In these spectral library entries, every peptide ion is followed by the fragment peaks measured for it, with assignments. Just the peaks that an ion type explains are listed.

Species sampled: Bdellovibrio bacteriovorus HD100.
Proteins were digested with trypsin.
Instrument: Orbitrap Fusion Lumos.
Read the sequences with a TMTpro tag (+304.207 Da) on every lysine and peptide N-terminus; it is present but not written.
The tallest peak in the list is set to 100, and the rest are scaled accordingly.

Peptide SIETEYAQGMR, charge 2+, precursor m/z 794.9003
305.214  29 <cleaved tag>,
363.179  22 <y3>,
392.245  66 <b1>,
474.208  21 <y4-NH3>,
505.329  34 <b2>,
634.372  62 <b3>,
725.339  83 <y6>,
864.466  100 <b5>,
955.427  73 <y8>,
1027.530  49 <b6>,
1098.567  37 <b7>,
1197.553  37 <y10>,
1226.629  27 <b8>
Certainty: 0.99

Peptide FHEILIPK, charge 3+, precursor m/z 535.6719
110.071  4 <H immonium>,
274.690  10 <y2^2>,
295.174  27 <b2^2>,
305.214  4 <cleaved tag>,
359.695  100 <b3^2>,
416.237  39 <b4^2>,
451.319  14 <y1>,
452.283  14 <b1>,
472.779  6 <b5^2>,
548.372  60 <y2>,
561.347  1 <a2>,
589.341  11 <b2>,
661.456  3 <y3>,
690.387  2 <a3>,
718.383  15 <b3>,
774.538  1 <y4>,
831.465  6 <b4>,
944.549  3 <b5>
Certainty: 0.99